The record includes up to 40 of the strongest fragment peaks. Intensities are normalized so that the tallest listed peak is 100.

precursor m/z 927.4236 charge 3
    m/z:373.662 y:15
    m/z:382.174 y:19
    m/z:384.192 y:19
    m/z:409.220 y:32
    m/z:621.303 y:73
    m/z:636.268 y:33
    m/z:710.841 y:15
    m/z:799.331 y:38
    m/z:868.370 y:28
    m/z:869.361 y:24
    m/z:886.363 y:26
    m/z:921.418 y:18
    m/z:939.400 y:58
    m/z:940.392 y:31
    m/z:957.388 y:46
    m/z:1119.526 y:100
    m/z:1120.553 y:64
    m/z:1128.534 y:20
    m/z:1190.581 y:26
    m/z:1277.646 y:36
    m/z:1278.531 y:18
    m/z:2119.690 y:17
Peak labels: y3 +FSR at 409.220, y5 +PD at 621.303, y10 at 1119.526, y11 +A at 1190.581, b7 at 636.268, b8 +Y at 799.331, b9 +S at 886.363, b10 +A at 957.388, y22-NH3 2+ at 1128.534, b9-H2O at 868.370, b10-H2O at 939.400, parent-H2O 3+ at 921.418
Best hit: (+26.02)-EGHTGGAYSAPTANYSAPTNSVPDFSR
Match probability: 40%
Lower-ranked matches: none
Neutral mass: 2779.249 Da

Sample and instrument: The study's record names Streptococcus pneumoniae TIGR4 and Streptococcus pneumoniae D39. Experimental condition: strain: D39; genotype: wild type; material: cell lysate; extract: size-exclusion fractions 4-5, >10 kDa, SDS-PAGE band. Enzyme used for proteolysis: trypsin. How were the spectra acquired? On Q Exactive HF, using HCD.